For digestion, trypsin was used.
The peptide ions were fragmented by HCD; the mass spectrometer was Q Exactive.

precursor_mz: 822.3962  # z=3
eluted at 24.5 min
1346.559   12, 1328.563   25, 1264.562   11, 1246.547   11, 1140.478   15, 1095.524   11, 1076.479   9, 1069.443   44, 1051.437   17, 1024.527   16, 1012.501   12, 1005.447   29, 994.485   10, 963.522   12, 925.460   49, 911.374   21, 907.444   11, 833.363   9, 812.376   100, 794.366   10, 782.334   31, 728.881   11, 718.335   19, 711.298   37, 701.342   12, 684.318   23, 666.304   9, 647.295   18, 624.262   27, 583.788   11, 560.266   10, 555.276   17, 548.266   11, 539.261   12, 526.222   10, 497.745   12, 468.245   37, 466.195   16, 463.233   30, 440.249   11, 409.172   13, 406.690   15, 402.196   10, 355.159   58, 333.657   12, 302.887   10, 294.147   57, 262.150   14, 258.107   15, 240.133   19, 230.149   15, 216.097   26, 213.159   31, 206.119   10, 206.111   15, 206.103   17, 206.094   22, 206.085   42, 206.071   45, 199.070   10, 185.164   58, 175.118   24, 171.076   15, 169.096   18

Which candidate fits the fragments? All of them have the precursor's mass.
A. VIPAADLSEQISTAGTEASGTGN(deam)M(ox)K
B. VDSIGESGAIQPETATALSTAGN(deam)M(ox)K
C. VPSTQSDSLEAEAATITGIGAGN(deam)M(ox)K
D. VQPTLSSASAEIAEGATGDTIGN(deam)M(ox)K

VIPAADLSEQISTAGTEASGTGN(deam)M(ox)K (A). Matching the b and y ions to the spectrum gives 12 for A, 3 for B, 3 for C and 3 for D.

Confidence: 99%
Ions assigned:
* 185.164 = a2
* 213.159 = b2
* 216.097 = ASG internal
* 230.149 = y2-CH4SO
* 240.133 = PAA internal
* 258.107 = AAD internal
* 294.147 = y2
* 355.159 = PAAD internal
* 402.196 = y4-CH4SO
* 409.172 = y3
* 466.195 = y4
* 468.245 = PAADL internal
* 526.222 = y11-H2O²⁺
* 555.276 = PAADLS internal
* 560.266 = y6-CH4SO
* 624.262 = y6
* 647.295 = y7-CH4SO
* 711.298 = y7
* 718.335 = y8-CH4SO
* 782.334 = y8
* 911.374 = y9
* 1005.447 = y11-CH4SO
* 1024.527 = b10
* 1051.437 = y11-H2O
* 1069.443 = y11
* 1076.479 = y12-CH4SO
* 1140.478 = y12
* 1264.562 = y14-CH4SO
* 1328.563 = y14